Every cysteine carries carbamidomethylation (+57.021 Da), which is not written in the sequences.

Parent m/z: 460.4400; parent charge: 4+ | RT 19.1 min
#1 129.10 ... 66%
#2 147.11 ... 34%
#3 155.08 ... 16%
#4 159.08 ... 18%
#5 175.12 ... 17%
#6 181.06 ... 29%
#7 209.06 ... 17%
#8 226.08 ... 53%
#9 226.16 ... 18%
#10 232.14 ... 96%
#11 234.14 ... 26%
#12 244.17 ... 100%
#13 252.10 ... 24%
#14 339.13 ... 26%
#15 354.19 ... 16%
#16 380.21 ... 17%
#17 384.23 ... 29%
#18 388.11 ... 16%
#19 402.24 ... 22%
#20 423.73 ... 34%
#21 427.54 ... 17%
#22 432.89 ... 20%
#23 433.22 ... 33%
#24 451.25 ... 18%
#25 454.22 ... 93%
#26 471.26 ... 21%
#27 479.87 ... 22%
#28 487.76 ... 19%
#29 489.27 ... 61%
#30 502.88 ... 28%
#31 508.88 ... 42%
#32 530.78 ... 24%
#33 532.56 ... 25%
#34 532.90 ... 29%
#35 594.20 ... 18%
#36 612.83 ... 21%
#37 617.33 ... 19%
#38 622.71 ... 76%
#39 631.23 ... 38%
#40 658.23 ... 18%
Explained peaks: 147.11 [y1 +K]; 244.17 [y2 +P]; 402.24 [y4 +GT]; 489.27 [y5 +S]; 617.33 [y7 +GA]; 479.87 [y14^3]; 508.88 [y15^3 +S]; 532.56 [y16^3 +A]; 129.10 [y1-H2O]; 226.16 [y2-H2O]; 384.23 [y4-H2O]; 471.26 [y5-H2O]; 226.08 [b2-H2O]; 631.23 [b12-H2O^2]; 532.90 [y16^3 13C]
First choice: ENASSNHDHDDGASGTPK
P(correct): 90%
Chemical formula: C71H107N25O33; Error: -8.4 ppm; Backbone bonds with an ion: 8 of 17; From protein: Inhibitor of growth protein 1 (ING1, Q9UK53); Precursor neutral mass: 1837.731 Da; Residues whose order the peaks leave open: E1-N2, S5-D11, G12-A13, G15-T16

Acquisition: The specimen is from Homo sapiens. The sample: material: glioblastoma cell line cells. Fragmented by HCD.